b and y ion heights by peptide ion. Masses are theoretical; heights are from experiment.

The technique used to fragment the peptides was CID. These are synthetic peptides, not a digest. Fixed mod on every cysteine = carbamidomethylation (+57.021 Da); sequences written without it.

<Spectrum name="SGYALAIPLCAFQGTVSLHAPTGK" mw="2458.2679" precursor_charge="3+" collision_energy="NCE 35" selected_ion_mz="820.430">
<mzs>308.124 379.161 492.245 563.282 676.366 707.378 787.393 892.462 949.004 984.522 1041.064 1076.583</mzs>
<intensities>2.0 3.0 6.0 12.0 19.0 1.0 1.0 100.0 43.0 51.0 21.0 9.0</intensities>
<ann>"b3" "b4" "b5" "b6" "b7" "y14^2" "y15^2" "y17^2" "y18^2" "y19^2" "y20^2" "y21^2"</ann>
</Spectrum>

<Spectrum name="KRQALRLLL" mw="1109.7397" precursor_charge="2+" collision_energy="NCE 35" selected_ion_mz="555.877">
<mzs>242.653 245.186 285.203 299.195 349.750 377.246 413.262 413.779 433.788 484.299 490.330 491.830 514.371 597.383 627.455 698.492 826.551 979.652 982.652</mzs>
<intensities>3.7 1.9 7.4 5.6 1.9 22.2 3.7 1.9 11.1 5.6 100.0 29.6 7.4 3.7 3.7 9.3 22.2 1.9 3.7</intensities>
<ann>"b4^2" "y2" "b2" "b5^2" "y6^2" "b6^2" "b3" "y7^2" "b7^2" "b4" "b8^2" "y8^2" "y4" "b5" "y5" "y6" "y7" "b8" "y8"</ann>
</Spectrum>

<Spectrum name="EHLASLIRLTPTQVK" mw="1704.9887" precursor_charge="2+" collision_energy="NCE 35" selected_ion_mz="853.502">
<mzs>246.181 267.109 374.240 380.193 382.719 393.740 451.230 475.287 528.332 538.262 567.835 572.340 616.362 628.390 651.346 663.909 666.885 673.388 720.451 730.915 764.430 780.449 786.472 788.980 920.531 942.573 1033.615 1055.657 1134.663 1168.741 1231.716 1255.773 1326.810 1332.763 1439.894 1460.822 1559.890</mzs>
<intensities>2.8 5.6 2.8 16.7 2.8 5.6 25.0 5.6 2.8 5.6 5.6 52.8 5.6 5.6 8.3 8.3 5.6 19.4 19.4 36.1 22.2 52.8 13.9 100.0 11.1 16.7 25.0 22.2 88.9 11.1 2.8 16.7 27.8 5.6 11.1 11.1 2.8</intensities>
<ann>"y2" "b2" "y3" "b3" "b7^2" "y7^2" "b4" "y4" "y9^2" "b5" "b10^2" "y5" "b11^2" "y11^2" "b6" "y12^2" "b12^2" "y6" "y13^2" "b13^2" "b7" "b14^2" "y7" "y14^2" "b8" "y8" "b9" "y9" "b10" "y10" "b11" "y11" "y12" "b12" "y13" "b13" "b14"</ann>
</Spectrum>